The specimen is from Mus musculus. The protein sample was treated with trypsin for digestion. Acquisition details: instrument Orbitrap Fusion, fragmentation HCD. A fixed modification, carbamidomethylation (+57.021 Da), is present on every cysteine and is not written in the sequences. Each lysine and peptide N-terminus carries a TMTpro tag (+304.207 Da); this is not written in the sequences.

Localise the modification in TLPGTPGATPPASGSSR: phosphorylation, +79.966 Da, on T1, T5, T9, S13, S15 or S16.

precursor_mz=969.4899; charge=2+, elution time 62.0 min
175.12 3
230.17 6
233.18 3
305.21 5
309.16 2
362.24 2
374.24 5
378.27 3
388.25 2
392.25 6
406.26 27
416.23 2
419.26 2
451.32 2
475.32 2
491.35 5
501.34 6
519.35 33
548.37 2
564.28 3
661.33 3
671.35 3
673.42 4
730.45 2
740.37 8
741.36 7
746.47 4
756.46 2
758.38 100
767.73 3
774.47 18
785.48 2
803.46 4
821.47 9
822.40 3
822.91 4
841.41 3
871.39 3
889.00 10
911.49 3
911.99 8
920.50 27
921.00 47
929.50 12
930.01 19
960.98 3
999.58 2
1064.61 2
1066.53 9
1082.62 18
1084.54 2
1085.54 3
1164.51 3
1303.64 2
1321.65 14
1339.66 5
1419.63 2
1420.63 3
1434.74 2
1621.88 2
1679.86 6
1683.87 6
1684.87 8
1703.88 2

TLPGTPGAT[+79.9663]PPASGSSR, modified at T9. Fits T9, not T5: b5 at 774.47, b8 at 999.58 and y12 at 1164.51. The observation of y6 at 564.28 and y8 at 758.38 is consistent with T9 and inconsistent with S13. The observation of y6 at 564.28 and y8 at 758.38 is consistent with T9 and inconsistent with S15.

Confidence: 99%
Identified fragments:
758.38,y8
921.00,precursor-H3PO4²⁺+i
519.35,b2
920.50,precursor-H3PO4²⁺
406.26,b1
1082.62,b9-H3PO4
774.47,b5
1321.65,y15-H3PO4
1066.53,y12-H3PO4
740.37,y8-H2O
741.36,y8-NH3
501.34,b2-H2O
305.21,whole tag
491.35,a2
673.42,b4
746.47,a5
661.33,y7
564.28,y6
841.41,y9-H3PO4
175.12,y1
1420.63,y15+i
378.27,a1
1164.51,y12
1434.74,y16-H3PO4
1419.63,y15
756.46,b5-H2O
999.58,b8